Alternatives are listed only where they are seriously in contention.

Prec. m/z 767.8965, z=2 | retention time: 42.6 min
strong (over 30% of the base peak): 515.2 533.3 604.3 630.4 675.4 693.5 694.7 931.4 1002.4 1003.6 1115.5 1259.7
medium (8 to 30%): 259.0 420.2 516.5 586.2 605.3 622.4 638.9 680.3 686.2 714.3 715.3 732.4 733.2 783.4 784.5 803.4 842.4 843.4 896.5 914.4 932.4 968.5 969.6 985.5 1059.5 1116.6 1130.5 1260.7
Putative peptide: AGYKLAAQQKAEQE, 0.99
Monoisotopic mass: 1533.7787 Da; From protein: Dolichyl-phosphate-mannose--protein mannosyltransferase 1 (ogm1, O13898); Position in protein: 776-789; Precursor neutral mass: 1533.778 Da
Marked peaks:
- 604.3: y5 or b6
- 931.4: y8
- 1002.4: y9
- 1115.5: y10
- 1259.7: b12
- 515.2: b5-H2O
- 675.4: b7
- 533.3: b5
- 630.4: b12++
- 732.4: y6
- 622.4: y11++
- 715.3: y6-NH3
- 803.4: b8
- 932.4: y8 isotope
- 843.4: y7-NH3
- 586.2: y5-H2O or b6-H2O
- 914.4: b9-NH3 or y8-NH3
- 1059.5: b10
- 1116.6: y10 isotope
- 842.4: y7-H2O
- 1130.5: b11
- 420.2: b4
- 1260.7: b12 isotope
- 714.3: y6-H2O
- 733.2: y6 isotope
- 259.0: y2-NH3

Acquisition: Source species: Schizosaccharomyces pombe OY26. Enzyme used for proteolysis: Glu-C. Note that the data were acquired on LTQ Orbitrap Elite with CID fragmentation. Low-resolution MS/MS; allow 0.5 m/z on fragment masses.